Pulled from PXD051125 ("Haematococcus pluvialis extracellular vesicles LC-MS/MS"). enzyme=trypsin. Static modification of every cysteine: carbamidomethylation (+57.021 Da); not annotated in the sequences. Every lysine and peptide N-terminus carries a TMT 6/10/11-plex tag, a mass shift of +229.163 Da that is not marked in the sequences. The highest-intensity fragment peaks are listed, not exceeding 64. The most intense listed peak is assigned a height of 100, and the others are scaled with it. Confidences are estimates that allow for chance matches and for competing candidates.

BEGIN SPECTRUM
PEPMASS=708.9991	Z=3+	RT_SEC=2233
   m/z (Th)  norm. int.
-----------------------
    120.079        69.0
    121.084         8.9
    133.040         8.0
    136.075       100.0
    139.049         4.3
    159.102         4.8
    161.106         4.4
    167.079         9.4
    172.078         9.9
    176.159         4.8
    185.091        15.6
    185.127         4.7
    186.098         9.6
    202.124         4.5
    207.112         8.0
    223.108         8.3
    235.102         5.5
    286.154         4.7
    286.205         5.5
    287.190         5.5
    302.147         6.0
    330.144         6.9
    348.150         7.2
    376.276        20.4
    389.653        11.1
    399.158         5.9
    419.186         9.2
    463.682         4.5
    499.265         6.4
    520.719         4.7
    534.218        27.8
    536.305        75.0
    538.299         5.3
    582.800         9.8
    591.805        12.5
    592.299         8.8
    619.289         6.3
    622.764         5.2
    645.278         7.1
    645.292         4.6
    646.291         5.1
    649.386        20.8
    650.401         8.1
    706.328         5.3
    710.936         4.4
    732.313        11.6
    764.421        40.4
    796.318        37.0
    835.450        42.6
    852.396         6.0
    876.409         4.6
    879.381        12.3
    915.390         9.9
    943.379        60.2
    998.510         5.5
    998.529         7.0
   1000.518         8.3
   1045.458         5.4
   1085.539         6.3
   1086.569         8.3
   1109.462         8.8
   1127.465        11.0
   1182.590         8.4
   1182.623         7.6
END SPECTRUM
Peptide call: GM(+15.99)CDSFPSYADLCK
Probability correct: 0.99
Elemental formula: C85[13C]8H143N19[15N]2O29S3
Mass error: +1.1 ppm
Share of listed intensity explained: 71%
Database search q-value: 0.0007
Measured neutral mass: 2123.975 Da
Assigned peaks: 120.079 is immonium F; 121.084 is immonium F M+1; 136.075 is immonium Y; 167.079 is int(PS-H2O); 185.091 is int(PS); 287.190 is b1; 376.276 is y1; 534.218 is int(PSYAD); 536.305 is y2; 582.800 is y8-H2O 2+; 591.805 is y8 2+; 649.386 is y3; 732.313 is b5-CH4SO; 764.421 is y4; 796.318 is b5; 835.450 is y5; 879.381 is b6-CH4SO; 915.390 is a6; 943.379 is b6; 998.510 is y6; 1085.539 is y7; 1109.462 is b8-H2O; 1127.465 is b8; 1182.590 is y8